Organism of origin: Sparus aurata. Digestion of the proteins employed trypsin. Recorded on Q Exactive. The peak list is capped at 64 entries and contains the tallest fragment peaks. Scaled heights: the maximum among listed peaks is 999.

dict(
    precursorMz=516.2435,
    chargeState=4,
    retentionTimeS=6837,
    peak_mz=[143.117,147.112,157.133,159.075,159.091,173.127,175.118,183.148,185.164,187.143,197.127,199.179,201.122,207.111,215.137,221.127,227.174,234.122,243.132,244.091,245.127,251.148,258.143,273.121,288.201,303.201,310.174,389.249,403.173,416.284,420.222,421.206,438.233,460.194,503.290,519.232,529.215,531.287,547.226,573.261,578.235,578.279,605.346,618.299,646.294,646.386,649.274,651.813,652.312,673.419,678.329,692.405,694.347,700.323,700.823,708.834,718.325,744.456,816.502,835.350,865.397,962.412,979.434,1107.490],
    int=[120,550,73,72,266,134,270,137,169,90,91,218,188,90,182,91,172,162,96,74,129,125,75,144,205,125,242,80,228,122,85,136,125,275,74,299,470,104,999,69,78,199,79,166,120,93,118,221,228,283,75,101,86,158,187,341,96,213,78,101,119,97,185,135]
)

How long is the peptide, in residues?
The peptide is 16 residues long.

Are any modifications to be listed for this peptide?
No reportable modification.

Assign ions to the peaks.
y1+ = 147.112, y2+ = 310.174, y3+ = 438.233, y8++ = 578.279, y9++ = 651.813, y10++ = 708.834, b3+ = 403.173, b4+ = 460.194, b5+ = 547.226, b6+ = 646.294, y3-H2O+ = 420.222, y3-NH3+ = 421.206, y10-NH3++ = 700.323, b5-H2O+ = 529.215, a5+ = 519.232, a6+ = 618.299, immonium W = 159.091, y9++ isotope = 652.312, y10-NH3++ isotope = 700.823

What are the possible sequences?
RMDGSVNFYRPWDQYK
Confidence: 0.99
Lower-ranked matches: -

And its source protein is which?
Microfibril-associated glycoprotein 4-like (LOC115579797, A0A671UI57), residues 73 to 88; the same sequence is also encoded elsewhere (other genes: 5).

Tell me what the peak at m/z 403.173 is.
The annotation at m/z 403.173 is b3+, which stands for the first 3 residues (RMD), charge 1+.

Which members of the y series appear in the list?
y1, y2, y3, y8, y9 and y10.

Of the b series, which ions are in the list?
b3, b4, b5 and b6.